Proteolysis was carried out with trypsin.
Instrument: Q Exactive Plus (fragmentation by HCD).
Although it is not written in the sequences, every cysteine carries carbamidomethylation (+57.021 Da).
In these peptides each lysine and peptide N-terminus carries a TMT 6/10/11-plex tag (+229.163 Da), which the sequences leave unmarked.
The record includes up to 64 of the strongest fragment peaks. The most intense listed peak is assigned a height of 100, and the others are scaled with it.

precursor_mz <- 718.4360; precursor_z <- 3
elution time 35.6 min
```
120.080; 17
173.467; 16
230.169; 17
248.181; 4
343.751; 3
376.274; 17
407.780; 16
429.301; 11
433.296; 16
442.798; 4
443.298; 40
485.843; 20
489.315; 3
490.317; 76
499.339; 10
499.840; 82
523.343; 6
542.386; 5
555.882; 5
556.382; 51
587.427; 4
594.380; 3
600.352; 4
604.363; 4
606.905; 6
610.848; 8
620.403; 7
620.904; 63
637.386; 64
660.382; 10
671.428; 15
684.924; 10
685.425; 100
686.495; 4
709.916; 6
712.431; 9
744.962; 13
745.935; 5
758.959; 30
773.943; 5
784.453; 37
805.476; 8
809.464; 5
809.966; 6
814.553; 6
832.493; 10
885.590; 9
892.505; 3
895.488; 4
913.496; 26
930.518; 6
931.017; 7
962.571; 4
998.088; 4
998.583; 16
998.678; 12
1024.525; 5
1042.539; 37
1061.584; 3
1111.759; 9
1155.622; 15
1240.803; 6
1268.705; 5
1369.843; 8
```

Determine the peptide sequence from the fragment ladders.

A neutral mass of 2152.286 Da follows from the precursor at m/z 718.4360 with charge 3+.

y ladder, read from the C-terminal end, beginning with water plus a proton (19.018):
y1 376.274: +357.256 = K(+229.16)
y2 433.296: +57.022 = G
y3 490.317: +57.021 = G
y4 637.386: +147.069 = F
y5 784.453: +147.067 = F
y6 913.496: +129.043 = E
y7 1042.539: +129.043 = E
y8 1155.622: +113.083 = L/I
y9 1268.705: +113.083 = L/I
Delta mass, final y ion to intact peptide (MH+): 884.59 = a gap that this step does not resolve

b series from the N-terminal end, starting value H+ (1.007):
b1 587.427: +586.420 = K(+229.16) with the terminal +229.16
b2 686.495: +99.068 = V
b3 814.553: +128.058 = Q
b4 885.590: +71.037 = A
b5 998.678: +113.088 = L/I
b6 1111.759: +113.081 = L/I
b7 1240.803: +129.044 = E
b8 1369.843: +129.040 = E

Peptide match KVQALIEEFFGGK; calc. mass 2152.286 Da. The mass differences alone cannot distinguish L from I.

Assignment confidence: very high, 99%
Labelled peaks:
y1	376.274
y2	433.296
y3	490.317
y4	637.386
y5	784.453
y6	913.496
y7	1042.539
y8	1155.622
y9	1268.705
b1	587.427
b2	686.495
b2++	343.751
b3	814.553
b3++	407.780
b4	885.590
b4++	443.298
b5	998.678
b5++	499.840
b6	1111.759
b6++	556.382
b7	1240.803
b7++	620.904
b8	1369.843
b8++	685.425
b9++	758.959
b10++	832.493
y6-H2O	895.488
y7-H2O	1024.525
p-H2O+++	712.431
F immonium	120.080
intact tag	230.169